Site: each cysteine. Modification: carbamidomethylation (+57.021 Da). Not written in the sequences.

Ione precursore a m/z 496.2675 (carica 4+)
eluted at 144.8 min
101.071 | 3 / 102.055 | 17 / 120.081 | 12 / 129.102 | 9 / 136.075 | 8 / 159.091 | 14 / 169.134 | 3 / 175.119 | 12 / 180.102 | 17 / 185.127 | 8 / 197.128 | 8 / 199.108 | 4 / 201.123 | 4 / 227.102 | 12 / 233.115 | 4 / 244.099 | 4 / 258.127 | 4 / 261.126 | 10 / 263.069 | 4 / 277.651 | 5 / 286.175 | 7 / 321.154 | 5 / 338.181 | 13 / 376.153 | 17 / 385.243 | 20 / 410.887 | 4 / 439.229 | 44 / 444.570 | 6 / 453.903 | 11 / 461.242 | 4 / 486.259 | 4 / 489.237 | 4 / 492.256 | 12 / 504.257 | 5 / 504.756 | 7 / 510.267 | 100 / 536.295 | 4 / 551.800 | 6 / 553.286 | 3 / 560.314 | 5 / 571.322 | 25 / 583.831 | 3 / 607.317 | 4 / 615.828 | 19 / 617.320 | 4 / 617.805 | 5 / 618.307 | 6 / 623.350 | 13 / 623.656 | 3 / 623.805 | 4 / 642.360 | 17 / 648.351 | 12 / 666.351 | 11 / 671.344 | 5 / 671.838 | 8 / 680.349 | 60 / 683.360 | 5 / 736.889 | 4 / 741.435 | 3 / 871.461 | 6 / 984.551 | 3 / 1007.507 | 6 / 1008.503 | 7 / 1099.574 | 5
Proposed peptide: LM(ox)DIKSRLEQEIATYR (99%)
Mods: oxidation on M2; Chemical formula: C85H144N24O28S; Calculated mass: 1981.0303 Da; Share of listed intensity explained: 61%; Backbone bonds with an ion: 12 of 15; Neutral mass: 1981.041 Da
Explained peaks: {"immonium Q": 101.071, "immonium E": 102.055, "immonium Y": 136.075, "y1": 175.119, "int(IA)": 185.127, "b2-CH4SO": 197.128, "b2": 261.126, "int(M(ox)D)": 263.069, "int(IAT)": 286.175, "y2-NH3": 321.154, "y2": 338.181, "b3": 376.153, "b10+++": 410.887, "y3": 439.229, "b11+++": 453.903, "a4": 461.242, "b4": 489.237, "y4-H2O": 492.256, "y4": 510.267, "b9++": 551.800, "b10-NH3++": 607.317, "b10++": 615.828, "y5": 623.350, "y15+++": 623.656, "b11-H2O++": 671.344, "b11-NH3++": 671.838, "b11++": 680.349, "y11++": 683.360, "b12++": 736.889}

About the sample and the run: The sample derives from Homo sapiens. Experimental condition: material: breast tumour tissue (FFPE) spiked with super-SILAC mix. Proteins were proteolysed with trypsin. Fragmentation technique: HCD.